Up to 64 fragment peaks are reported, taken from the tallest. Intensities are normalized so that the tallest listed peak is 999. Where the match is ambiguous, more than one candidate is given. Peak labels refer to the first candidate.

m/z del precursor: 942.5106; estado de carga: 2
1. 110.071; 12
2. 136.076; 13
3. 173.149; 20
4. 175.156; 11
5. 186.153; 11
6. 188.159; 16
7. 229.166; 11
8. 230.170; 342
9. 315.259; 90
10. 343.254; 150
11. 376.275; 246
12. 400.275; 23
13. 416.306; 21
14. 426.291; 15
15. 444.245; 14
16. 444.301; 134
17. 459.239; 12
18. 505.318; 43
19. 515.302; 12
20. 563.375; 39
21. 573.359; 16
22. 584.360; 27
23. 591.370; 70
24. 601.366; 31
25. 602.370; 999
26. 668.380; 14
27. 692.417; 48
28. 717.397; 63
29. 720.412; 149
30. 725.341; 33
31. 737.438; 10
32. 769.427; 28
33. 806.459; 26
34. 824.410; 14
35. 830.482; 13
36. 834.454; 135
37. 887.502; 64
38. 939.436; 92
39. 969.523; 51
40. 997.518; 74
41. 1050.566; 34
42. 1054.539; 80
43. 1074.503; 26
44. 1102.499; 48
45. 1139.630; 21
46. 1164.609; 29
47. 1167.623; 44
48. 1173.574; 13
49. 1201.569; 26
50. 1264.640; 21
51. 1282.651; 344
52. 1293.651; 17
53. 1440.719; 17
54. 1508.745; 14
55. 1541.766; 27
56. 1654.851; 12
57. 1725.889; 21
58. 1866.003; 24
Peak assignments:
* 602.370 = y3
* 1282.651 = b9
* 230.170 = tag ion
* 376.275 = y1
* 343.254 = b1
* 720.412 = b4
* 834.454 = b5
* 444.301 = b2
* 315.259 = a1
* 1054.539 = b7
* 997.518 = b6
* 591.370 = b3
* 887.502 = y6
* 717.397 = y4
* 969.523 = a6
* 692.417 = a4
* 1167.623 = b8
* 505.318 = y2
* 563.375 = a3
* 1050.566 = y7
* 1164.609 = y8
* 584.360 = y3-H2O
* 1541.766 = y11
* 806.459 = a5
* 1139.630 = a8
* 416.306 = a2
* 1264.640 = b9-H2O
* 1293.651 = y9
* 1440.719 = y10
* 573.359 = b3-H2O
* 426.291 = b2-H2O
* 1508.745 = b11
* 830.482 = y5
* 136.076 = imm(Y)
Candidate: [TMT6plex]-LTFENYGLDPEK[TMT6plex]
Confidence: 0.99
Mods: a TMT 6/10/11-plex tag on the N-terminus and a TMT 6/10/11-plex tag on K12; Formula: C81[13C]8H136N16[15N]2O26; Calculated mass: 1883.0082 Da; Precursor error: -0.8 ppm; Cleavages seen: 11 of 11; Protein match: Transketolase (tkt, P66962); Location: 272-283; Residues whose order the peaks leave open: none

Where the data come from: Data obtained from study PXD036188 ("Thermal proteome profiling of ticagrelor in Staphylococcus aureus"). Organism(s): Staphylococcus aureus. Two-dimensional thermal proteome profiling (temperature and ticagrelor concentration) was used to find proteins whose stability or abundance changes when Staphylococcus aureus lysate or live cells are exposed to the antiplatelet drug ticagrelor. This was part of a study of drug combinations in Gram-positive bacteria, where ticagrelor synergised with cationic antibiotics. Conditions of this sample: tmt mix: ticagrelor doses and temperatures (2D thermal proteome profiling). Enzymatic digestion was performed using trypsin. Acquisition instrument: Q Exactive.